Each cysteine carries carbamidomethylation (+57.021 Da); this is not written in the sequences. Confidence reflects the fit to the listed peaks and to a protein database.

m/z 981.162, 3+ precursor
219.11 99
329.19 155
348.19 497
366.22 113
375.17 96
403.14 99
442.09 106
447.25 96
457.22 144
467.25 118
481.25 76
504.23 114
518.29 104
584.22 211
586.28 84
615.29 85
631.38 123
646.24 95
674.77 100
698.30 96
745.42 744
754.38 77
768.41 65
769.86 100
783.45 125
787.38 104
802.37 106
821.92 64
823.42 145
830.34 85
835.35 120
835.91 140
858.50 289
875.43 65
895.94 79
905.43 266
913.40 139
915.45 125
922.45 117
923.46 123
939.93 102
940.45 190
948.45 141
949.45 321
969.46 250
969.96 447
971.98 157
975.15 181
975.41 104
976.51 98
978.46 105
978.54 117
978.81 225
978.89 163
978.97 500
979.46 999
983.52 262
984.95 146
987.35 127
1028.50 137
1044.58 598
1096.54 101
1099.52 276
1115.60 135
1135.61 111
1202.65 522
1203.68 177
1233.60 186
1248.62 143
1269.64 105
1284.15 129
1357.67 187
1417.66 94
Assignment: VM(+15.99)QQIDEDHTLTQLASAWLNLAVGGSK [0.90]
Modified residues: oxidation on M2; Bond coverage: 11 of 26; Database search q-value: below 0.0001; Neutral mass: 2940.464 Da
Annotation: y4 = 348.19; b3 = 375.17; y5 = 447.25; y6 = 518.29; y7 = 631.38; y8 = 745.42; b13-NH3(2+) = 769.86; y9 = 858.50; b16-NH3(2+) = 905.43; b17-H2O(2+) = 940.45; b17(2+) = 949.45; prec-H2O(3+) = 975.15; b8 = 975.41; y10 = 1044.58; y11 = 1115.60; y12 = 1202.65; y24(2+) = 1284.15

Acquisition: The sample was obtained from Arabidopsis thaliana. The digest was prepared with trypsin. Acquisition instrument: maXis.